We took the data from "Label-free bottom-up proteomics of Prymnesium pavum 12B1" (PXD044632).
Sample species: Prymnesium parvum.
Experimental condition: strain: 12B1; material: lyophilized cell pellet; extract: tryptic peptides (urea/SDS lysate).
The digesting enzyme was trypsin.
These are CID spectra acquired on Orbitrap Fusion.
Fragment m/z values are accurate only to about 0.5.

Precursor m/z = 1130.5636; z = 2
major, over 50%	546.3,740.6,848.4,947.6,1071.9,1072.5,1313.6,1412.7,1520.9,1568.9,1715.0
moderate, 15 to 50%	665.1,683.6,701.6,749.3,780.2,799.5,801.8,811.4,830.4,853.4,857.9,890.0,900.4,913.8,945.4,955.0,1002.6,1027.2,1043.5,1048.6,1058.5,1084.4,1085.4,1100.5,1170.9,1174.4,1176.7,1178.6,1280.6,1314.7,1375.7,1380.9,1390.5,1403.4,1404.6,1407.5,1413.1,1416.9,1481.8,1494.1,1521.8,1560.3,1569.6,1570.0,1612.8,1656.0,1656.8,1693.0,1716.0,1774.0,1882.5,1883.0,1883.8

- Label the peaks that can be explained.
  546.3 → y5
683.6 → y6
740.6 → y7
853.4 → y8
1084.4 → y10
1313.6 → y12
1412.7 → y13
1568.9 → y15
1656.0 → y16
749.3 → b8
848.4 → b9
947.6 → b10
1048.6 → b11
1176.7 → b12
1407.5 → b14
1520.9 → b15
1715.0 → b17
1883.0 → b19
830.4 → b9-H2O
1390.5 → b14-NH3
1314.7 → y12 isotope
1521.8 → b15 isotope
1716.0 → b17 isotope
1883.8 → b19 isotope

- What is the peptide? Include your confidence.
  AAMLAFSGVVTQC[Carbamidomethyl]ALGHPAPYV
Estimated confidence: high